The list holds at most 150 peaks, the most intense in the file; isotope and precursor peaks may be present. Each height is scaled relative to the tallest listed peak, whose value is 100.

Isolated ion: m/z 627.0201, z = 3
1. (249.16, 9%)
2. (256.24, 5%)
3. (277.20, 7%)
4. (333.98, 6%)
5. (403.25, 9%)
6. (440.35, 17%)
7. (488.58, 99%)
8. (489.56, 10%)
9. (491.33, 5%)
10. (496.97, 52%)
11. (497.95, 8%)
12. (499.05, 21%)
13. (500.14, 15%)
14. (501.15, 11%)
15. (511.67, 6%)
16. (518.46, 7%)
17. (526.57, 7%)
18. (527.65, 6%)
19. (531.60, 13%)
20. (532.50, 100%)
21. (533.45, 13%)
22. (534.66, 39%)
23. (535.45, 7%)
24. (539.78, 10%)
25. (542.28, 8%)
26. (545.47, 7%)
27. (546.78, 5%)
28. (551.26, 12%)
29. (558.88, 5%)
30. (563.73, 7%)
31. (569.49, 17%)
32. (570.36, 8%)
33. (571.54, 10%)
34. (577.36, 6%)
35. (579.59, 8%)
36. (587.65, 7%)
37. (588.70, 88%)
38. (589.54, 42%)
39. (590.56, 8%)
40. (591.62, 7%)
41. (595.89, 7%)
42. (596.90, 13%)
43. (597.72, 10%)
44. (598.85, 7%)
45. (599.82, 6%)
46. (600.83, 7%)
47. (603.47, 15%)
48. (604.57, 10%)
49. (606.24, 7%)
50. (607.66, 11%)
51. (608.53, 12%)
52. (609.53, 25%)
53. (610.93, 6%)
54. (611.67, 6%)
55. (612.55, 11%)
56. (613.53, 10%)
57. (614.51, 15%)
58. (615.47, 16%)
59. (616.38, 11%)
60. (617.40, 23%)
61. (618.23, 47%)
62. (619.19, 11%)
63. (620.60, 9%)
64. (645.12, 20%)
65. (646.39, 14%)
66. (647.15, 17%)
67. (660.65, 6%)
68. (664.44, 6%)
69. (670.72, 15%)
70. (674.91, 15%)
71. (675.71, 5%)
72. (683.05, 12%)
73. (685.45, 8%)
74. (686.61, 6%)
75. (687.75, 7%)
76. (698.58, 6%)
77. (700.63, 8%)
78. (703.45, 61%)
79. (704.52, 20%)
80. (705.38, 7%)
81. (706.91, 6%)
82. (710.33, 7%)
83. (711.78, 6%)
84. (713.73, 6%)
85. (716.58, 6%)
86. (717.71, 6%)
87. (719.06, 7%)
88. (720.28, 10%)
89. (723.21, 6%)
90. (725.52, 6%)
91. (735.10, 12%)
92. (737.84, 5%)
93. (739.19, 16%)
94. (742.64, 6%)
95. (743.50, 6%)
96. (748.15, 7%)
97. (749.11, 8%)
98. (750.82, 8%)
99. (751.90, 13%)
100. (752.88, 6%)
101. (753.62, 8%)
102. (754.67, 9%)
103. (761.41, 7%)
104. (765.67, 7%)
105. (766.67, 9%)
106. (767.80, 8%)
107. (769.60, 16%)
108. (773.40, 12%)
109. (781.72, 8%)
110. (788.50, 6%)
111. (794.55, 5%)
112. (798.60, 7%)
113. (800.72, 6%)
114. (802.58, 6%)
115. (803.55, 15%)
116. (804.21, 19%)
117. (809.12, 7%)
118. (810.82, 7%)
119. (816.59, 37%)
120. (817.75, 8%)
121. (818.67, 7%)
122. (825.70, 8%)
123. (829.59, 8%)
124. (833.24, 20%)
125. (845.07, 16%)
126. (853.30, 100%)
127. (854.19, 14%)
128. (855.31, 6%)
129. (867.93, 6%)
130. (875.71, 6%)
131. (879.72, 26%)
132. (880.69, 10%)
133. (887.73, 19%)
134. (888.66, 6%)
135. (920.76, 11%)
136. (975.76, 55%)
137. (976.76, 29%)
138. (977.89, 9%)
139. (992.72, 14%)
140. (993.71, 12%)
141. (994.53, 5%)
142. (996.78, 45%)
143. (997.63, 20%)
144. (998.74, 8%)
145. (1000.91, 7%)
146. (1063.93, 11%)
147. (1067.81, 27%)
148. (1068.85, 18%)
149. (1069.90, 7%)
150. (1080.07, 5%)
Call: AGVRPADVILALDGQEVR - 99%
Calculated mass: 1878.0323 Da
Share of listed intensity explained: 31%
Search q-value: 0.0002
Measured neutral mass: 1878.038 Da
Ion assignments:
  403.25 y3
  440.35 b9^2+
  496.97 b10^2+
  531.60 y4
  532.50 b11^2+
  588.70 y5
  589.54 y5 isotope
  703.45 y6
  704.52 y6 isotope
  739.19 b15^2+
  766.67 b8
  803.55 b16^2+
  816.59 y7
  817.75 y7 isotope
  853.30 b17^2+
  879.72 b9
  880.69 b9 isotope
  887.73 y8
  888.66 y8 isotope
  992.72 b10
  1063.93 b11

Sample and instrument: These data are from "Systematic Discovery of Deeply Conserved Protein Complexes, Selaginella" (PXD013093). The sample was sourced from Selaginella moellendorffii. The digest was prepared with trypsin. What were the spectra measured on? Orbitrap Fusion Lumos. Low-resolution MS/MS; allow 0.5 m/z on fragment masses.